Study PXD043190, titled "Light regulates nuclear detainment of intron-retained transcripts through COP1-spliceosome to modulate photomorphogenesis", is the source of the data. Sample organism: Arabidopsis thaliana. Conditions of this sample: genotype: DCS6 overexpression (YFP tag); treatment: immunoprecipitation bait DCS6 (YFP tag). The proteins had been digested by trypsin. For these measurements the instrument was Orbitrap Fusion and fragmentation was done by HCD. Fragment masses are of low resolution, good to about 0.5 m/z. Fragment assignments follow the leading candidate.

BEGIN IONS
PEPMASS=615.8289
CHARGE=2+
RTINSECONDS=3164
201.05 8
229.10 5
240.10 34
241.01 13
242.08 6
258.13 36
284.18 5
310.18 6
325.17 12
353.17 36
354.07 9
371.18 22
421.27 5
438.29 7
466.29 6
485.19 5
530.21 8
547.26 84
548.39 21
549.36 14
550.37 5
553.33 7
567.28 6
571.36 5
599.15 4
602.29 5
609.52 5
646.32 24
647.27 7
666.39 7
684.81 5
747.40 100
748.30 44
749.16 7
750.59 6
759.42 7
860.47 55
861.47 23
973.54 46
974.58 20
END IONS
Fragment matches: 240.10 (b2-H2O) | 258.13 (b2) | 353.17 (b3-H2O) | 371.18 (b3) | 466.29 (b4-H2O) | 530.21 (y5-NH3) | 547.26 (y5) | 548.39 (y5 M+1) | 567.28 (b5-H2O) | 646.32 (y6) | 647.27 (y6 M+1) | 666.39 (b6-H2O) | 747.40 (y7) | 748.30 (y7 M+1) | 860.47 (y8) | 861.47 (y8 M+1) | 973.54 (y9) | 974.58 (y9 M+1)
Peptide call: EQLITVPMGSR
How sure: 99%
Monoisotopic mass: 1229.6438 Da; Precursor error: -0.5 ppm; Precursor neutral mass: 1229.643 Da